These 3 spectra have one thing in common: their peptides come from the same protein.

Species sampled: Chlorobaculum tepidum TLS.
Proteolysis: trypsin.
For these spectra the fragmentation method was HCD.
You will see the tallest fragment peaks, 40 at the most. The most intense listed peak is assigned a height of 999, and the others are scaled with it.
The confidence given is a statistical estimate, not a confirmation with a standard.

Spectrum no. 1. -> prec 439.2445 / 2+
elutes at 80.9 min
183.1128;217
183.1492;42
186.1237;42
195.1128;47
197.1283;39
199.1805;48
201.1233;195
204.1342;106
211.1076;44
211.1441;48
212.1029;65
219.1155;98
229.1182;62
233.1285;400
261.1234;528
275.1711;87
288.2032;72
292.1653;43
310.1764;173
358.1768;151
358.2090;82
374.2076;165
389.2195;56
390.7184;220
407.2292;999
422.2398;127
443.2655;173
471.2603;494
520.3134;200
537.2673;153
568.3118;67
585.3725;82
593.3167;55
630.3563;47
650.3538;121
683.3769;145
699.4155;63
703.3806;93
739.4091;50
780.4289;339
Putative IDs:
1) PPYLPYK 98%
Peak identities:
183.1492 → LP-CO internal
195.1128 → b2
211.1441 → LP internal
233.1285 → PY-CO internal
261.1234 → PY internal
292.1653 → y2-H2O
310.1764 → y2
358.1768 → b3
374.2076 → PYL internal
389.2195 → y3-H2O
390.7184 → y6²⁺
407.2292 → y3
443.2655 → a4
471.2603 → b4
520.3134 → y4
537.2673 → YLPY internal
568.3118 → b5
683.3769 → y5
780.4289 → y6

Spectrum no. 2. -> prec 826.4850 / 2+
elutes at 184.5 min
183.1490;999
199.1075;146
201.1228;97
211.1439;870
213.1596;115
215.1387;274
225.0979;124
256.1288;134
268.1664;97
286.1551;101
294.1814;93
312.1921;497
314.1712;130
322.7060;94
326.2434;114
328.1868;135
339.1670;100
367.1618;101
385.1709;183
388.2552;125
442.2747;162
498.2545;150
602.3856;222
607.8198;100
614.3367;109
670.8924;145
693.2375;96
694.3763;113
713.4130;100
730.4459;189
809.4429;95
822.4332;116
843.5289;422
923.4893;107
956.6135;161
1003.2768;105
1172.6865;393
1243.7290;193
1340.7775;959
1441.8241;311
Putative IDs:
1) PITPASEILQTLAGLK 99%
Peak identities:
183.1490 → a2
199.1075 → TP internal
211.1439 → b2
215.1387 → IT internal
256.1288 → PAS internal
294.1814 → b3-H2O
312.1921 → b3
385.1709 → PASE internal
388.2552 → y4
498.2545 → PASEI internal
602.3856 → y6
670.8924 → y13²⁺
713.4130 → y7-NH3
730.4459 → y7
809.4429 → b8
843.5289 → y8
956.6135 → y9
1172.6865 → y11
1243.7290 → y12
1340.7775 → y13
1441.8241 → y14

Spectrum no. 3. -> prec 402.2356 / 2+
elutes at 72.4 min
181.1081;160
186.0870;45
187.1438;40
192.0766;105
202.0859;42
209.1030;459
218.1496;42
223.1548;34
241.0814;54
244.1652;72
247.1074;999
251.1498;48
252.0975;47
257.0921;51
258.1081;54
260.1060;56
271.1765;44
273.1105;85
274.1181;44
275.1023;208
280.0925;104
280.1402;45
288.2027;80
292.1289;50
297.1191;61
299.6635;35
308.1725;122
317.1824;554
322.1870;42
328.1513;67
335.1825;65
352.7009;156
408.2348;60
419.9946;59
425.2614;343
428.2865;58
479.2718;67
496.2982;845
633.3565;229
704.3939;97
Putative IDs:
1) VAHAHLR 99%
Peak identities:
181.1081 → AH-CO internal
209.1030 → AH internal
223.1548 → HL-CO internal
251.1498 → HL internal
271.1765 → y2-NH3
280.1402 → AHA internal
288.2027 → y2
308.1725 → b3
317.1824 → y5²⁺
322.1870 → AHL internal
352.7009 → y6²⁺
408.2348 → y3-NH3
425.2614 → y3
479.2718 → y4-NH3
496.2982 → y4
633.3565 → y5
704.3939 → y6

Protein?
Alpha oxoglutarate ferredoxin oxidoreductase, alpha subunit (CT0163, Q8KG07).

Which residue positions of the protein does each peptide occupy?
PITPASEILQTLAGLK (275-290), PPYLPYK (449-455), VAHAHLR (553-559).

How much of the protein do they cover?
A total of 30 of 627 residues (5%).